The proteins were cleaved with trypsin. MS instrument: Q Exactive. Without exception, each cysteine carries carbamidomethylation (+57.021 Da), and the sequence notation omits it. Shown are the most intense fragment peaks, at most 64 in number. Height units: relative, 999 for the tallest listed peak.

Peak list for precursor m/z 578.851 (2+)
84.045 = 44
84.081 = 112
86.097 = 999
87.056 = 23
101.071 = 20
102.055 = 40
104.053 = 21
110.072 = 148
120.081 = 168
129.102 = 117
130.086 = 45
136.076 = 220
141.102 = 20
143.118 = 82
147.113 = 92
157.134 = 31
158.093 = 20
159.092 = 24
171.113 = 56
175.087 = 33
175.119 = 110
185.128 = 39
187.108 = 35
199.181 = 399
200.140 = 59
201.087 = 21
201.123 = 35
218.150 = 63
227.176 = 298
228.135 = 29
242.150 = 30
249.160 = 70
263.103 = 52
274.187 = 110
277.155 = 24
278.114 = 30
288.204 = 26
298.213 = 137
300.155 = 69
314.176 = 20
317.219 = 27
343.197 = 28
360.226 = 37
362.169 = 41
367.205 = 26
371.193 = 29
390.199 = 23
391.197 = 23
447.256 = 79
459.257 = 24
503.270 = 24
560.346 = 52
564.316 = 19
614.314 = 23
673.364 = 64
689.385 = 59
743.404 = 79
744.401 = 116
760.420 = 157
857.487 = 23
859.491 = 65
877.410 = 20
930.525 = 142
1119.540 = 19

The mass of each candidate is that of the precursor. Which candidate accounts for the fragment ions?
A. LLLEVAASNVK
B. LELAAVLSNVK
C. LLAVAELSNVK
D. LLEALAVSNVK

Answer: C

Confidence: very strong
Fragment matches: 147.113 -> y1 +K, 360.226 -> y3 +NV, 447.256 -> y4 +S, 560.346 -> y5 +L, 689.385 -> y6 +E, 760.420 -> y7 +A, 859.491 -> y8 +V, 930.525 -> y9 +A, 227.176 -> b2 +LL, 298.213 -> b3 +A, 129.102 -> y1-H2O, 130.086 -> y1-NH3, 343.197 -> y3-NH3, 199.181 -> a2, 143.118 -> int(AV-CO), 157.134 -> int(LA-CO), 171.113 -> int(AV), 185.128 -> int(LA), 201.087 -> int(AE), 201.123 -> int(LS), 242.150 -> int(AVA), 300.155 -> int(VAE), 371.193 -> int(AVAE), 84.045 -> immonium E-H2O, 84.081 -> immonium K-NH3, 86.097 -> immonium L/I, 87.056 -> immonium N, 102.055 -> immonium E